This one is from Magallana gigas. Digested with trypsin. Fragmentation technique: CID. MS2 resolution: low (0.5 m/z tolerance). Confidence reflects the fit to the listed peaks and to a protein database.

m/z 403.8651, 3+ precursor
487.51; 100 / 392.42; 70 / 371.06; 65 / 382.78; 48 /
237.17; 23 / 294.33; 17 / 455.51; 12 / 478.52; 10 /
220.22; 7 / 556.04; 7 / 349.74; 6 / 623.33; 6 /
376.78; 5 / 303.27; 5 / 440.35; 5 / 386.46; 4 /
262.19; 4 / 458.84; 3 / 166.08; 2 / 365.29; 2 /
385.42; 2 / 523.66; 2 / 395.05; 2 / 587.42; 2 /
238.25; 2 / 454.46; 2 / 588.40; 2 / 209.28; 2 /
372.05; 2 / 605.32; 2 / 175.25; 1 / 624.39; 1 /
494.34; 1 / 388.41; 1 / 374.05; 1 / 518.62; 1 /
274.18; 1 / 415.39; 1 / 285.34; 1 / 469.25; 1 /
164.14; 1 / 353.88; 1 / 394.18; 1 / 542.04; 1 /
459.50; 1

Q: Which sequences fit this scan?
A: VHGSIEM(+15.99)HQR - 0.99

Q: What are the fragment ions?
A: 237.17 is b2 | 294.33 is b3 | 371.06 is y9^3+ | 440.35 is y3 | 454.46 is b8^2+ | 458.84 is y7^2+ | 478.52 is y8-H2O^2+ | 487.51 is y8^2+ | 556.04 is y9^2+ | 587.42 is y4 | 623.33 is b6 | 624.39 is b6 isotope

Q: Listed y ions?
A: y3, y4, y7, y8 and y9.

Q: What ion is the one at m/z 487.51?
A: The peak at m/z 487.51 is y8^2+: the last 8 residues (GSIEMHQR), charge 2+.

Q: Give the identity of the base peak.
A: The m/z 487.51 peak is y8^2+, meaning the last 8 residues (GSIEMHQR), charge 2+.